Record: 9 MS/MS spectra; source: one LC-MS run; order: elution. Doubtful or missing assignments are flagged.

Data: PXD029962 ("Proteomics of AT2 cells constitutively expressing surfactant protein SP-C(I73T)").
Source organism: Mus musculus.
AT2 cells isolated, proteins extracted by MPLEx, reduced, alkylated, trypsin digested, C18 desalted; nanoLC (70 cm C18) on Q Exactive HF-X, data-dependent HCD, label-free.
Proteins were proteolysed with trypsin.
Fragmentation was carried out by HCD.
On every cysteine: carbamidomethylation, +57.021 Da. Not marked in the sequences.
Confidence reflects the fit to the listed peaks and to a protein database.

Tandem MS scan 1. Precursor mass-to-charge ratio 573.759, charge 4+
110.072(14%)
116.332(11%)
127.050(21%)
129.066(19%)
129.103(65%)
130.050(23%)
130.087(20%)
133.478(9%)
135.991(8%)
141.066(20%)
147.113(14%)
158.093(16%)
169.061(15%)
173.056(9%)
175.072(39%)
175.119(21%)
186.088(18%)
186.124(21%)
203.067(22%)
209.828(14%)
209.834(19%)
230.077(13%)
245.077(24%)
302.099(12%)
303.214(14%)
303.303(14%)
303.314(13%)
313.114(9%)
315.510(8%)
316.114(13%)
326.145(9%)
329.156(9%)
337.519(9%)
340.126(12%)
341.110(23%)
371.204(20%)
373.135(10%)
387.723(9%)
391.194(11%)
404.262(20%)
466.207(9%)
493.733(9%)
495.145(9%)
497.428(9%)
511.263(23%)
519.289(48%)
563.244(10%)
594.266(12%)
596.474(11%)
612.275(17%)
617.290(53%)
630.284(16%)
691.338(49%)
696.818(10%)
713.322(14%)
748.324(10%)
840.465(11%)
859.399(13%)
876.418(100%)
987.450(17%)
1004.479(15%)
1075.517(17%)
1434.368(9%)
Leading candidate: DSGKGGAGTQGGDEAQGQGDDRTK
Estimated probability: 90%
Molecular formula: C87H142N32O41; Theoretical neutral mass: 2291.0010 Da; Share of listed intensity explained: 61%; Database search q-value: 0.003
Assignments:
129.07 → internal GA
129.10 → y_1-H2O
130.09 → y_1-NH3
147.11 → y_1
158.09 → internal QG-CO
173.06 → internal GD
175.07 → a_2
186.09 → internal QG
186.12 → internal GK
203.07 → b_2
230.08 → internal GGD
245.08 → internal DE
302.10 → internal GDE
316.11 → internal DEA
373.14 → internal GDEA
404.26 → y_3
493.73 → y_9-H2O²⁺
519.29 → y_4
594.27 → y_11-NH3²⁺
612.28 → b_8-H2O
617.29 → y_5-NH3
630.28 → b_8
691.34 → y_6
713.32 → b_9-H2O
859.40 → b_10
876.42 → y_8
987.45 → y_9-NH3
1004.48 → y_9
1075.52 → y_10

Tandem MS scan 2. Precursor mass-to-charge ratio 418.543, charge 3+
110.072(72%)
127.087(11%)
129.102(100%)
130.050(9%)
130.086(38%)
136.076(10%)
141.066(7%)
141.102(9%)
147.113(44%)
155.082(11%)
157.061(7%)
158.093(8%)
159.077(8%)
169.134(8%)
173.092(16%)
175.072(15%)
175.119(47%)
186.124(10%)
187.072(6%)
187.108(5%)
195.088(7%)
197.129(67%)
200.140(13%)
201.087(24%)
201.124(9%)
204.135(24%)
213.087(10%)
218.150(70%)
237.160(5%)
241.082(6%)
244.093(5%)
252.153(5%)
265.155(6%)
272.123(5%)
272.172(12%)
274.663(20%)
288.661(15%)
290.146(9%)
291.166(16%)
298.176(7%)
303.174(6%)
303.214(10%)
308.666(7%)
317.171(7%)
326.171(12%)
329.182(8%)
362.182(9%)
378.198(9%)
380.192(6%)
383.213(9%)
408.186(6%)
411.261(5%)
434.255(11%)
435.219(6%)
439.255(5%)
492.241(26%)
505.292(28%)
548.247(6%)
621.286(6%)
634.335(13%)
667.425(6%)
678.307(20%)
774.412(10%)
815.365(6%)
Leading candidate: TIYNLVDMER
Estimated probability: 45%
Assignments:
136.08 → immonium Y
158.09 → y_1-NH3
175.12 → y_1
197.13 → b_2-H2O
378.20 → b_3
492.24 → b_4

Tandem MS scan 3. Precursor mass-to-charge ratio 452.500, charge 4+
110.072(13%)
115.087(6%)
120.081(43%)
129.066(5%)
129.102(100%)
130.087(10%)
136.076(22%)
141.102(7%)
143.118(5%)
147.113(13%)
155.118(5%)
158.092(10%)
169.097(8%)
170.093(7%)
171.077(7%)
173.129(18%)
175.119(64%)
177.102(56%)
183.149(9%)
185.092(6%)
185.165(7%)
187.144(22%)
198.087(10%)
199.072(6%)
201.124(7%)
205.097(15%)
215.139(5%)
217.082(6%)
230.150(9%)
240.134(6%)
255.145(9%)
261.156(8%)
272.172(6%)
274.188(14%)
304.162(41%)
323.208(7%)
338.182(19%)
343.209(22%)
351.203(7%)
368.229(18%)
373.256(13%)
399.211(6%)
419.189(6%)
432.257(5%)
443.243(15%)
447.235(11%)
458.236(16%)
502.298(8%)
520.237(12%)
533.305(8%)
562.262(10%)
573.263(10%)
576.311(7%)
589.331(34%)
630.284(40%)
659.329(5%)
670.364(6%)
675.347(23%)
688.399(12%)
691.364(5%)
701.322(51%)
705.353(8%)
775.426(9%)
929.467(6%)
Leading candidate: KAPAPPSKTPLAQTDER
Estimated probability: 90%
Molecular formula: C78H131N23O26; Theoretical neutral mass: 1805.9636 Da; Share of listed intensity explained: 26%; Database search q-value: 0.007
Assignments:
158.09 → y_1-NH3
175.12 → y_1
240.13 → internal APA
304.16 → y_2
351.20 → b_4-NH3
368.23 → b_4
419.19 → y_3
520.24 → y_4
630.28 → y_5-H2O
701.32 → y_6-H2O
929.47 → y_8

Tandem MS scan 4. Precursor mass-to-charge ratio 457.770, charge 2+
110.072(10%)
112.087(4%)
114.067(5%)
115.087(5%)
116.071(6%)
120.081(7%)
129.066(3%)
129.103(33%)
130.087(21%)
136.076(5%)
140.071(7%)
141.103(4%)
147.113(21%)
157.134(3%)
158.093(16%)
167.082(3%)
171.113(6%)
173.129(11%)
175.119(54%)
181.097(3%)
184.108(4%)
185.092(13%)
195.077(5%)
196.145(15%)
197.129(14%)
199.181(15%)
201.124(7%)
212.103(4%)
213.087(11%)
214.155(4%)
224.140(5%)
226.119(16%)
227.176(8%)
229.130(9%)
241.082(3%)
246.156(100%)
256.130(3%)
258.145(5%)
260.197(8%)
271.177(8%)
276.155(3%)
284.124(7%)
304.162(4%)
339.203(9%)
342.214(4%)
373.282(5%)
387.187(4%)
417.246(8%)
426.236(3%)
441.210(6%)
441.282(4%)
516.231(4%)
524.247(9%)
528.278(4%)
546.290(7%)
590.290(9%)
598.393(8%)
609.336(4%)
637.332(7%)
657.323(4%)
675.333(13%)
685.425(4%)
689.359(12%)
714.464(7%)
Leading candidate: QTSPQLIK
Estimated probability: 99%
Molecular formula: C40H71N11O13; Theoretical neutral mass: 913.5233 Da; Share of listed intensity explained: 21%; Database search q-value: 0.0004
Assignments:
129.10 → y_1-H2O
130.09 → y_1-NH3
147.11 → y_1
212.10 → b_2-H2O
213.09 → b_2-NH3
260.20 → y_2
373.28 → y_3
524.25 → b_5-H2O
598.39 → y_5
637.33 → b_6-H2O
685.43 → y_6

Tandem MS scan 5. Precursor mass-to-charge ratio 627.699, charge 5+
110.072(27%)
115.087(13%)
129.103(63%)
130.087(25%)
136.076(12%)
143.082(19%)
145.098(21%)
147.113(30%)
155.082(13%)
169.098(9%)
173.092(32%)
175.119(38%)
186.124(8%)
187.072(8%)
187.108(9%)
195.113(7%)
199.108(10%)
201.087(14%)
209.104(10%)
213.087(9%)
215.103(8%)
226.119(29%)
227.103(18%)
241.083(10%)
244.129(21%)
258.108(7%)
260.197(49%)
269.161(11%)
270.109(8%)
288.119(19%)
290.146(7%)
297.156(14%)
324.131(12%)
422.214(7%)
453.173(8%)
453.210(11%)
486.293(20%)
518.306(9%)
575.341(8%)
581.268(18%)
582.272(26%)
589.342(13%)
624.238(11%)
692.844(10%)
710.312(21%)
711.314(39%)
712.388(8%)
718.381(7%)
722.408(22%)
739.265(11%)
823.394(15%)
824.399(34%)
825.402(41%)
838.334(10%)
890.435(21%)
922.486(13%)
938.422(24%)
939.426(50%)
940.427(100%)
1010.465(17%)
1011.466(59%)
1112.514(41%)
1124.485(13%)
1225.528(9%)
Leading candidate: VDAHENGDQGKLQEETGEEEARPEPELK
Estimated probability: 60%
Assignments:
110.07 → immonium H
129.10 → y_1-H2O
130.09 → y_1-NH3
147.11 → y_1
187.11 → a_2
215.10 → b_2
260.20 → y_2
486.29 → y_4
712.39 → y_6
838.33 → b_8
Looks chimeric with: AATADLEQYDR/2 at m/z 626.79, with b_2 143.08, y_1 175.12, b_3 244.13, y_2 290.15, y_3 453.21, y_4 581.27, y_5 710.31, y_6 823.39, y_7 938.42

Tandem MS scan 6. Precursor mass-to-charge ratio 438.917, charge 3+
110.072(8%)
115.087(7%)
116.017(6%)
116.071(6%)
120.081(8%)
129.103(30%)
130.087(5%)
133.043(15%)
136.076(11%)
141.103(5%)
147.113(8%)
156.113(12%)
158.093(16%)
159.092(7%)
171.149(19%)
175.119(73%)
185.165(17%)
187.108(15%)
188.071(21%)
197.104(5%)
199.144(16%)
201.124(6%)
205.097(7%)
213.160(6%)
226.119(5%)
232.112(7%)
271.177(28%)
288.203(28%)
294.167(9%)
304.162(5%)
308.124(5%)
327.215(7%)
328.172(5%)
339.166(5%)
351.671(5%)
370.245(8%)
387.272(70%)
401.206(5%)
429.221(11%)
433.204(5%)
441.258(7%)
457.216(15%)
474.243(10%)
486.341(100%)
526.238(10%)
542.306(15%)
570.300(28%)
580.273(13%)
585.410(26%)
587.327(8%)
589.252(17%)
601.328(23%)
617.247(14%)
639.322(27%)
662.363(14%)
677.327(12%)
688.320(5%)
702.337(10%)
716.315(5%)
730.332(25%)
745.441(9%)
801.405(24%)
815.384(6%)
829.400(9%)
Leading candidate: IGRNECVVVIR
Estimated probability: 99%
Molecular formula: C55H99N19O16S; Theoretical neutral mass: 1313.7238 Da; Share of listed intensity explained: 62%; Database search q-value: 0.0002
Assignments:
133.04 → immonium C(cam)
158.09 → y_1-NH3
171.15 → internal VV-CO
175.12 → y_1
185.17 → internal VI-CO
199.14 → internal VV
213.16 → internal VI
271.18 → y_2-NH3
288.20 → y_2
327.22 → b_3
328.17 → internal GRN
370.25 → y_3-NH3
387.27 → y_3
441.26 → b_4
457.22 → internal GRNE
486.34 → y_4
542.31 → a_5
570.30 → b_5
585.41 → y_5
601.33 → y_10²⁺
702.34 → a_6
730.33 → b_6
745.44 → y_6
801.41 → a_7
829.40 → b_7

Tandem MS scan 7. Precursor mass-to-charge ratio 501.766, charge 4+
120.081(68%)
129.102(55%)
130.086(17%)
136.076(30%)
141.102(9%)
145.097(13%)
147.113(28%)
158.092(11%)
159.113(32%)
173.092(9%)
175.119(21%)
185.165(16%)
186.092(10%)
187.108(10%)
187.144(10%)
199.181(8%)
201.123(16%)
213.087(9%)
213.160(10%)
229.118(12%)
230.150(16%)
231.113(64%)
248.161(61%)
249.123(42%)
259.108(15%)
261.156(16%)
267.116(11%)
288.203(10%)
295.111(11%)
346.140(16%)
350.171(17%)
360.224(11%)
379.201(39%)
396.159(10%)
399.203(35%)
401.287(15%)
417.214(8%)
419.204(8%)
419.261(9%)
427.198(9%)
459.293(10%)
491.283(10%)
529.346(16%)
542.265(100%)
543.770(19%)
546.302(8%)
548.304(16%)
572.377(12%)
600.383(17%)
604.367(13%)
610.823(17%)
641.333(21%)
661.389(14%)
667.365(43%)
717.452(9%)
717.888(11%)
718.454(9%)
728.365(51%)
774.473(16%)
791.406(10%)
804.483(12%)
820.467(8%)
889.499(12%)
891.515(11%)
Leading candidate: RFDAERPVDCSVIVVNK
Estimated probability: 90%
Molecular formula: C86H142N26O27S; Theoretical neutral mass: 2003.0258 Da; Share of listed intensity explained: 20%; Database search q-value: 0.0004
Assignments:
120.08 → immonium F
129.10 → y_1-H2O
130.09 → y_1-NH3
147.11 → y_1
230.15 → y_4²⁺
261.16 → y_2
360.22 → y_3
419.20 → b_3
459.29 → y_4
543.77 → b_9²⁺
572.38 → y_5
Looks chimeric with: ATIERDGYAQILR/3 at m/z 502.61, with b_2 173.09, y_1 175.12, y_2 288.20, y_3 401.29, y_4 529.35, y_5 600.38, y_7 820.47

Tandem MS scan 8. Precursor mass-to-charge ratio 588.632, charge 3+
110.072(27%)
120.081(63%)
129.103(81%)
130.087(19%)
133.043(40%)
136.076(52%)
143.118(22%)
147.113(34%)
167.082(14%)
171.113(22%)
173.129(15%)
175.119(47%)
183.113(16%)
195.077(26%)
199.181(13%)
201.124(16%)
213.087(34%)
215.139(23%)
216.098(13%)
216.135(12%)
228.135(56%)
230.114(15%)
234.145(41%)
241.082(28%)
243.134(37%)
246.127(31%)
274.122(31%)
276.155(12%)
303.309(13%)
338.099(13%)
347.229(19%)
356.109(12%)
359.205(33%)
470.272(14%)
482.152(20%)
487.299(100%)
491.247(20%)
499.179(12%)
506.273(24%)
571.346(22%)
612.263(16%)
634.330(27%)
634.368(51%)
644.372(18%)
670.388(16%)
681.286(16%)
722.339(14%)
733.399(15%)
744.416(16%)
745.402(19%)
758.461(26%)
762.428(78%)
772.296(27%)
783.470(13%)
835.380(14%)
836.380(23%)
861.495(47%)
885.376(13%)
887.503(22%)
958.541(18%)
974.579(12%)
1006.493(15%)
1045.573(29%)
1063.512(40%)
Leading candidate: QEDGSLCLVQFPSRK
Estimated probability: 90%
Molecular formula: C75H122N22O25S; Theoretical neutral mass: 1762.8672 Da; Share of listed intensity explained: 40%; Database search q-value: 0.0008
Assignments:
120.08 → immonium F
129.10 → y_1-H2O
130.09 → y_1-NH3
133.04 → immonium C(cam)
147.11 → y_1
230.11 → a_2
241.08 → b_2-NH3
356.11 → b_3-NH3
470.27 → y_4-NH3
487.30 → y_4
499.18 → b_5-H2O
612.26 → b_6-H2O
634.37 → y_5
744.42 → y_6-H2O
745.40 → y_6-NH3
762.43 → y_6
772.30 → b_7-H2O
861.50 → y_7
885.38 → b_8-H2O
974.58 → y_8

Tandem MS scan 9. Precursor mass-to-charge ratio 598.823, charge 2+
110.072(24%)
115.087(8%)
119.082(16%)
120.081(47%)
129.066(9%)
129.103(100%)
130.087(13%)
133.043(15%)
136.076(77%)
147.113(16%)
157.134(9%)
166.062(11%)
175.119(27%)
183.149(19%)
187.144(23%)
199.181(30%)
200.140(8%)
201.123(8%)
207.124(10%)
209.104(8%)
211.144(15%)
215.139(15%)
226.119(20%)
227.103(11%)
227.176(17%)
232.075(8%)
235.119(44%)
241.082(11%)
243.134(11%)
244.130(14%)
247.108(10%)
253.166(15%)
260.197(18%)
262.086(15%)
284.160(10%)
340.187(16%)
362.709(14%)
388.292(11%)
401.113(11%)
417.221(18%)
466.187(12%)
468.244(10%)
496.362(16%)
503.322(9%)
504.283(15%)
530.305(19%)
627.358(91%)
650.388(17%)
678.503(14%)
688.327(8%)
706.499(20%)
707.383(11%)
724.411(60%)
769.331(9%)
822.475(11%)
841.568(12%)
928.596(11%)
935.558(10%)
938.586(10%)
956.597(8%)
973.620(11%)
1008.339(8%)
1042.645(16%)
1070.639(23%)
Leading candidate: TCLLQITGYK
Estimated probability: 90%
Molecular formula: C53H89N13O16S; Theoretical neutral mass: 1195.6271 Da; Share of listed intensity explained: 22%; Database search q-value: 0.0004
Assignments:
129.10 → y_1-H2O
130.09 → y_1-NH3
133.04 → immonium C(cam)
136.08 → immonium Y
147.11 → y_1
262.09 → b_2
468.24 → y_4
822.48 → y_7
935.56 → y_8